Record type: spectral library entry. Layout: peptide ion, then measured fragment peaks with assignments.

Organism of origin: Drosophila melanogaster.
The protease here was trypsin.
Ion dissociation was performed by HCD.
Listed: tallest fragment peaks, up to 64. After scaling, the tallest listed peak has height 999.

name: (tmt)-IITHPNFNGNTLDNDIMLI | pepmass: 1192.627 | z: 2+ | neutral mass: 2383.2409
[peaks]
110.072|115 immonium H
120.081|61 immonium F
136.076|62
212.104|129 internal-PN
217.137|125 internal-IM-CO
227.861|97
230.170|296 cleaved tag
245.132|102 internal-IM
245.186|62 y2
315.260|115 a1
343.162|75 internal-LDN
343.255|354 b1
345.105|72 internal-DND
347.728|64
359.172|64 internal-PNF
453.275|273
456.339|345 b2
458.190|56 internal-LDND
512.812|118
526.809|87
527.312|111
535.823|64
539.377|147 b3-H2O
557.387|618 b3
583.833|100
612.343|89 b9 2+
612.842|130 b9 2+ isotope
650.420|57
655.366|63
660.851|81 b10-NH3 2+
661.352|143
666.452|331 a4
669.364|134 b10 2+
669.864|277
676.437|239 b4-H2O
689.374|101
694.447|999 b4
697.877|89
702.372|100
706.392|65
710.882|180 b11-H2O 2+
711.383|394
719.888|120 b11 2+
720.390|193 b11 2+ isotope
754.424|60
767.922|104 b12-NH3 2+
825.431|65 b13-NH3 2+
825.930|89 b13-NH3 2+ isotope
833.946|70 b13 2+
834.446|153
882.459|60 b14-NH3 2+
891.467|87
905.543|123 b6
931.461|62
931.951|58
939.972|154 b15-NH3 2+
940.470|244 b15-NH3 2+ isotope
948.480|103 b15 2+
948.979|402
1024.617|76 a7
1052.608|56 b7
1167.655|68
1202.506|74
1203.511|84
Match confidence: near certain

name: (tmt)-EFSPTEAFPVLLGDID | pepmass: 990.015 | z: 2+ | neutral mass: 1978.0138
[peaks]
116.071|71
120.077|53
120.081|809 immonium F
136.076|131
143.118|45 internal-LG-CO
169.134|621 internal-PV-CO
171.113|40 internal-LG
175.120|107
181.098|79
183.113|42
183.150|47
197.129|745 internal-PV
197.136|49
199.181|182 internal-LL-CO
201.124|155
215.140|70
227.176|135 internal-LL
227.862|44
228.135|40
229.119|63 y2-H2O
230.171|239 cleaved tag
245.129|79 internal-FP
247.130|101 y2
258.145|49
286.140|351 internal-SPT
310.213|393 internal-PVL
331.690|39
344.198|71 internal-FPV
359.214|199 b1
371.230|60
387.206|154
396.211|62
399.225|207 internal-LLGD
423.298|42 internal-PVLL
444.266|42
451.728|569
460.734|202
478.288|56 a2
487.247|116
496.252|261
506.283|242 b2
560.781|43
565.321|92 a3
575.305|83 b3-H2O
593.315|651 b3
595.348|97 internal-PVLLGD
618.313|42
747.389|40
773.406|133 b5-H2O
791.416|227 b5
798.498|58
892.465|142 a6
902.447|93 b6-H2O
920.459|847 b6
963.422|40
963.503|192
973.483|55 b7-H2O
1030.528|39
1110.571|279 a8
1120.560|56 b8-H2O
1138.566|999 b8
1306.690|63 a10
1334.688|131 b10
1535.772|56
Match confidence: near certain

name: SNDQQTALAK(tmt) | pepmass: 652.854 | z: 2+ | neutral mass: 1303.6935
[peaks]
101.072|98 immonium Q
106.117|81
111.014|65
115.051|89
120.730|75
120.735|88
133.061|85
138.593|69
138.600|68
145.097|67 internal-TA-CO
146.093|98
154.530|77
157.061|112
157.134|97 internal-AL-CO
167.045|69
173.092|68 internal-TA
174.088|88 a2
184.072|73 b2-H2O
185.056|163 b2-NH3
185.129|66 internal-AL
194.093|79
202.082|480 b2
211.704|201
211.712|483
211.718|167
211.724|201
211.729|218
211.734|149
212.103|193
226.082|71
227.066|106
230.077|108 internal-ND
230.170|657 cleaved tag
239.114|108
240.098|168
244.093|191 internal-DQ
245.124|73
257.124|74 internal-QQ
260.505|69
278.077|67
282.073|97
299.098|142 b3-H2O
300.083|148 b3-NH3
301.972|123
317.109|330 b3
323.135|86
334.136|86
335.389|85
347.355|67
365.109|86
366.978|64
372.151|79 internal-DQQ
376.276|817 y1
410.130|99
445.167|71 b4
447.313|999 y2
560.398|391 y3
631.434|265 y4
706.323|72
732.481|224 y5
794.507|65
861.309|78
883.318|77
926.362|74
Match confidence: near certain

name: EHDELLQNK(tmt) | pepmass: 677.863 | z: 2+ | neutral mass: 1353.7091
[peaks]
101.071|287 immonium Q
102.055|66 a1
106.125|119
106.127|91
110.072|713 immonium H
115.008|62
120.747|81
136.076|140
138.612|92
146.093|264
159.807|61
160.758|109
162.329|68
166.061|131
168.120|63
175.119|149
176.082|289
181.109|70
186.153|62
188.159|76
188.668|77
200.626|67
204.077|98
211.771|91
211.782|193
211.793|287
211.799|362
212.103|107
217.082|87
221.103|580
222.304|65
224.530|86
230.170|999 cleaved tag
245.077|222
246.156|143
249.098|916 b2-H2O
250.082|181
253.093|223
267.109|447 b2
271.682|88
281.088|151
294.752|66
309.094|65
333.427|69
364.125|619 b3-H2O
376.276|321 y1
381.575|63
382.135|319 b3
391.250|121
410.130|91
465.173|90
473.293|65 y2-NH3
474.671|63
490.319|221 y2
493.168|168 b4-H2O
511.178|115 b4
601.351|118 y3-NH3
618.377|120 y3
731.461|158 y4
844.543|74 y5
949.456|72
1225.990|61
1227.341|63
1229.543|60
Match confidence: near certain

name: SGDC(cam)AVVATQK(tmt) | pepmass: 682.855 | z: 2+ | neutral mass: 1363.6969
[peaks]
106.121|126
110.072|154
113.076|80
120.741|144
133.043|528 immonium C(cam)
133.061|127
138.606|104
141.066|110
143.118|90
145.061|350 b2
159.076|106
160.750|135
160.753|78
171.077|168
171.113|145
184.813|84
185.018|80
185.056|105
188.331|82
188.661|106
202.731|95
204.080|320
213.373|453
228.747|83
230.170|999 cleaved tag
232.075|389
242.077|143 b3-H2O
256.093|124
260.088|471 b3
267.109|85
276.065|90
277.114|269
286.103|143
303.130|106
313.114|133
314.134|123
316.401|87
329.109|200
331.143|188 internal-C(cam)AV
335.395|97
335.865|80
345.196|84
354.140|85
355.125|142
364.125|80
365.110|94
376.276|606 y1
382.136|190
383.156|101
400.148|143
473.145|162 b5-H2O
474.166|95
487.307|101 y2-NH3
491.156|141 b5
504.335|212 y2
545.203|91
594.333|81
605.382|513 y3
627.199|95
676.419|608 y4
686.503|89
766.943|78
775.487|337 y5
841.533|80
Match confidence: near certain

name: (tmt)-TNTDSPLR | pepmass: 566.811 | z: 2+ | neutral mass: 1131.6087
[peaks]
110.072|36
112.087|106 immonium R-NH3
113.071|48
115.087|63
116.071|135
156.113|46
157.097|100 internal-SP-CO
157.109|45 y1-H2O
158.092|245 y1-NH3
173.150|50
175.119|999 y1
176.160|125
183.149|315 internal-PL-CO
185.092|70 internal-SP
186.153|36
188.160|138
211.144|201 internal-PL
212.077|65
212.079|62
212.088|111
212.093|100
216.098|88 internal-NT
228.171|85
230.170|544 cleaved tag
230.177|74
271.176|138 y2-NH3
280.166|48 internal-SPL-H2O
287.192|37
298.177|40 internal-SPL
303.222|114 a1
315.203|40
325.224|40
331.217|151 b1
350.219|38
356.145|44
368.217|40
368.229|358 y3-NH3
385.256|177 y3
437.251|51
438.236|55
442.277|136
445.261|130 b2
454.278|37 y4-H2O
455.261|132 y4-NH3
472.288|980 y4
502.282|41
518.315|74 a3
546.309|144 b3
570.289|41 y5-NH3
589.353|68
617.310|64
661.336|726 b4
718.358|43
720.374|126 a5
730.358|137 b5-H2O
748.368|347 b5
783.419|38
802.404|57 y7
903.452|39
931.462|42
957.468|70
974.489|141
975.490|147
978.500|59
Match confidence: near certain